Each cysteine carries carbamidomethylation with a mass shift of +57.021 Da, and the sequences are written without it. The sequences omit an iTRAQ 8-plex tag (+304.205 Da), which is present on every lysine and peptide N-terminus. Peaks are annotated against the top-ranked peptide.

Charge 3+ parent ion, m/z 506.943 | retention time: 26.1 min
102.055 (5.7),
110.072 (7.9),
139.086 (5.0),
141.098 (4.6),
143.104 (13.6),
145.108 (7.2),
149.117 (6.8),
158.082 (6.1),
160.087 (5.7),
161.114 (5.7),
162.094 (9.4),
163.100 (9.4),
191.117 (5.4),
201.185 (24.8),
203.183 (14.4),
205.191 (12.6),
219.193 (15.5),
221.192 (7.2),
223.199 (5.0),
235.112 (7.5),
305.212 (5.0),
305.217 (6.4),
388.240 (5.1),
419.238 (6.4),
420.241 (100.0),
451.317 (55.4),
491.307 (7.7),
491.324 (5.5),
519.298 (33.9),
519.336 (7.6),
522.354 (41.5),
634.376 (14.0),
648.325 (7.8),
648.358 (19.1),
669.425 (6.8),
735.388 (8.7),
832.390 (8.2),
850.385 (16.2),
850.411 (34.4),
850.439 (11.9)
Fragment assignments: 451.317 (y1+); 522.354 (y2+); 669.425 (y3+); 420.241 (b1+); 519.298 (b2+); 648.358 (b3+); 735.388 (b4+); 850.411 (b5+); 832.390 (b5-H2O+); 491.307 (a2+); 102.055 (imm E); 305.212 (intact tag)
Proposed sequence: DVESDFAK 0.99
Modifications: only the fixed ones
Chemical formula: C53[13C]14H107N15[15N]2O22
Explained intensity: 56%
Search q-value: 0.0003
Organism: Felis catus
Precursor neutral mass: 1517.807 Da
Order taken from the database: none

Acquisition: Organism of origin: Felis catus. Conditions of this sample: time: 7 days post-infection. Digestion enzyme: trypsin. Instrument: TripleTOF 5600.